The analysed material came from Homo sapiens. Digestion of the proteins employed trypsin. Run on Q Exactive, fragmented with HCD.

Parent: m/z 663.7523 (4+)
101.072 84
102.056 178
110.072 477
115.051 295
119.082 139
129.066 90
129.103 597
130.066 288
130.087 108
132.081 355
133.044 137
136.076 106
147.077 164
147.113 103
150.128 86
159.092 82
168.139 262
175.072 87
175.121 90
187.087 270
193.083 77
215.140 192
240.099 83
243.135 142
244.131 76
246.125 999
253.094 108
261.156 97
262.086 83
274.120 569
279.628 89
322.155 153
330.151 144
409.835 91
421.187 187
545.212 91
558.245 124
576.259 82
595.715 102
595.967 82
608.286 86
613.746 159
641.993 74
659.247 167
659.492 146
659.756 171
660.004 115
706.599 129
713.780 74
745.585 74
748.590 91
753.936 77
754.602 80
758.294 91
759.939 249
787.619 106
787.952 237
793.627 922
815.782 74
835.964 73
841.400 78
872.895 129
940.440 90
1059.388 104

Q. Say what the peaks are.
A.
102.056: Imm-E
110.072: Imm-H
129.103: y1-H2O+
130.087: y1-NH3+
133.044: Imm-C(cam)
147.113: y1+
159.092: Imm-W
244.131: y2-NH3+
246.125: a2+
261.156: y2+
262.086: int TC[+57.0215]
274.120: b2+
279.628: y4++
330.151: y5++
421.187: y3+
545.212: y9++
558.245: y4+
613.746: y10++
641.993: y20++++
659.247: parent-H2O++++
659.492: parent-NH3++++
706.599: y17+++
758.294: y12++
759.939: y18+++
793.627: y19+++
835.964: b20+++
1059.388: y17++

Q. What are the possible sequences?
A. SWTC[+57.0215]DKEDDC[+57.0215]EHGEDETHC[+57.0215]NK [99%]